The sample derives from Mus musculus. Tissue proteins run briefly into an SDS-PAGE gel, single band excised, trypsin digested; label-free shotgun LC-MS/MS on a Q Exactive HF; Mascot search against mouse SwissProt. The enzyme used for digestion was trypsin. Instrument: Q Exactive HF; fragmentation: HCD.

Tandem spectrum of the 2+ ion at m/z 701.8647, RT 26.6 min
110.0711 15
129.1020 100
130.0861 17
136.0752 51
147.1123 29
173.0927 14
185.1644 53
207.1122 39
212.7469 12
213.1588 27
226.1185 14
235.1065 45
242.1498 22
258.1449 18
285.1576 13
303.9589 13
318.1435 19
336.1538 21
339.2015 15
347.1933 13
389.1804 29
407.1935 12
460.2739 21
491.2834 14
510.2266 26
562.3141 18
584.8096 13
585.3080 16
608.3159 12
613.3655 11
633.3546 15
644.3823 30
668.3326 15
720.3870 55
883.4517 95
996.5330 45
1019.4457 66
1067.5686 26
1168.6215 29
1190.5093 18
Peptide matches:
  YATALYSAASKEK (99%)
Mods: none
Chemical formula: C63H99N15O21
Calculated monoisotopic mass: 1401.7140 Da
Precursor mass error: +0.6 ppm
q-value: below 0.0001
Organism: Mus musculus
Neutral mass: 1401.715 Da
Order not shown by the fragments: Y1-A2, S10-E12
Fragment ions: 129.10 [y1-H2O+], 130.09 [y1-NH3+], 136.08 [imm Y], 147.11 [y1+], 173.09 [int(AT)], 207.11 [a2+], 235.11 [b2+], 258.14 [y2-H2O+], 318.14 [b3-H2O+], 336.15 [b3+], 389.18 [b4-H2O+], 407.19 [b4+], 491.28 [y4+], 562.31 [y5+], 584.81 [y11++], 585.31 [y11++ iso1], 633.35 [y6+], 720.39 [y7+], 883.45 [y8+], 996.53 [y9+], 1067.57 [y10+], 1168.62 [y11+]